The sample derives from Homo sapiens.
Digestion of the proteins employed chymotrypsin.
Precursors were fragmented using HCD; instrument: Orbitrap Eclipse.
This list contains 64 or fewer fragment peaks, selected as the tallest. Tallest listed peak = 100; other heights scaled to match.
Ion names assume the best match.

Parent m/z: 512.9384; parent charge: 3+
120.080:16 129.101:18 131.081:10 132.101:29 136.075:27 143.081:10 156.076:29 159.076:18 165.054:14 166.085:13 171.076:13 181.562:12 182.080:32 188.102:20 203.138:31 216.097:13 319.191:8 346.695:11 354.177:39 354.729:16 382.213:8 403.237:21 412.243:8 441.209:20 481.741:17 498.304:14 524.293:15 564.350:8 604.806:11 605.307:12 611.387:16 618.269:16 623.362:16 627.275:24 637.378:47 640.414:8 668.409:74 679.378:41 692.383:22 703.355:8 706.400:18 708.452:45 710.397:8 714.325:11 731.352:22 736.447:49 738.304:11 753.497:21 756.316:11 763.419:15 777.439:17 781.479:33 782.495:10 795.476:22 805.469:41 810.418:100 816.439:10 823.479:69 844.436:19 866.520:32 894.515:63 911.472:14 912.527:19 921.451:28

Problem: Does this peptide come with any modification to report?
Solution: Modifications to report: none.

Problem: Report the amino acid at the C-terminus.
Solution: Histidine, i.e. H.

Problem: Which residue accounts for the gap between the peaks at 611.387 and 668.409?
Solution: The interval measures 57.022 and matches glycine (G), residue mass 57.021.

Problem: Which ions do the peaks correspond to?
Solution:
y1 +H: 156.08
y3 +PT: 354.18
y4 +S: 441.21
y6 +DA: 627.28
y7 +E: 756.32
b4: 498.30
b5 +L: 611.39
b6 +G: 668.41
y7-H2O: 738.30
b2-NH3^2+: 120.08
a6: 640.41

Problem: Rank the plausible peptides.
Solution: VRELLGLEDASPTH, probability 0.99
Probable co-eluting peptide: NTMDRILY/2 at m/z 513.26, with y1 182.08, b2 216.10, y4 564.35, b5 618.27, y5 679.38, b6 731.35, y6 810.42, b7 844.44